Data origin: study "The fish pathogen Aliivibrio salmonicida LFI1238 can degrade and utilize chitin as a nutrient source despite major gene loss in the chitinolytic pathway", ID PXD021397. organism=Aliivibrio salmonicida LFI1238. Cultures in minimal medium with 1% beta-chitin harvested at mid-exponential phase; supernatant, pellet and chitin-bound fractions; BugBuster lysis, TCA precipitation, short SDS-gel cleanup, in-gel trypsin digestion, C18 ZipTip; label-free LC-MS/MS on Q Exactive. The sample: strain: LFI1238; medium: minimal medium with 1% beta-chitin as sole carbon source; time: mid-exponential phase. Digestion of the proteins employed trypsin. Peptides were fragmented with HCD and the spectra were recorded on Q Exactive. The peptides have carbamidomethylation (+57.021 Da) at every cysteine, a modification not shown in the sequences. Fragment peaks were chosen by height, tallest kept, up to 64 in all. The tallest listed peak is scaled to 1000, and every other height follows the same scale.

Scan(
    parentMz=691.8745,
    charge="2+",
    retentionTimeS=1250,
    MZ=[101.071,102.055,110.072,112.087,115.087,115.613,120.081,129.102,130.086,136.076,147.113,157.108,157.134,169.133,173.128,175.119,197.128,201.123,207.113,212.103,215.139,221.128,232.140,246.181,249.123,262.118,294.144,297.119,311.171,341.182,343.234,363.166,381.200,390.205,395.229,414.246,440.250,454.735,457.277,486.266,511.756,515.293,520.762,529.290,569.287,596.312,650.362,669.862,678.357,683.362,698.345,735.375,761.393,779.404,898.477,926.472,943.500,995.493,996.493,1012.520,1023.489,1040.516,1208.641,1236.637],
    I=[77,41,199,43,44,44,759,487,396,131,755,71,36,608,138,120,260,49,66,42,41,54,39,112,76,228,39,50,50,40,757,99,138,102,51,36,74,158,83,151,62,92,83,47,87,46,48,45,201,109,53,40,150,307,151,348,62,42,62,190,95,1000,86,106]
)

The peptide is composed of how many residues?
Residue count: 12.

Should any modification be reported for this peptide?
Nope.

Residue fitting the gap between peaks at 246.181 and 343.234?
The two peaks differ by 97.053; this matches proline (P), residue mass 97.053.

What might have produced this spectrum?
RGVTTYTFNPVK
Confidence: very high, 99%

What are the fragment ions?
m/z 112.087: imm R-NH3
m/z 120.081: imm F
m/z 129.102: y1-H2O
m/z 130.086: y1-NH3
m/z 136.076: imm Y
m/z 147.113: y1
m/z 169.133: internal PV-CO
m/z 173.128: internal VT-CO
m/z 197.128: internal PV
m/z 201.123: internal VT
m/z 212.103: internal NP
m/z 221.128: internal TF-CO
m/z 246.181: y2
m/z 249.123: internal TF
m/z 262.118: internal FN
m/z 311.171: internal NPV
m/z 343.234: y3
m/z 363.166: internal TFN
m/z 381.200: b7-H2O++
m/z 390.205: b7++
m/z 414.246: b4
m/z 440.250: y4-NH3
m/z 454.735: b8-H2O++
m/z 457.277: y4
m/z 511.756: b9-H2O++
m/z 515.293: b5
m/z 520.762: b9++
m/z 569.287: b10++
m/z 650.362: a6
m/z 678.357: b6
m/z 683.362: prec-NH3++
m/z 761.393: b7-H2O
m/z 779.404: b7
m/z 898.477: a8
m/z 926.472: b8
m/z 1012.520: a9
m/z 1023.489: b9-NH3
m/z 1040.516: b9
m/z 1208.641: y11-H2O
m/z 1236.637: b11

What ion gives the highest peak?
For m/z 1040.516, the assignment is b9: the first 9 residues (RGVTTYTFN), charge 1+.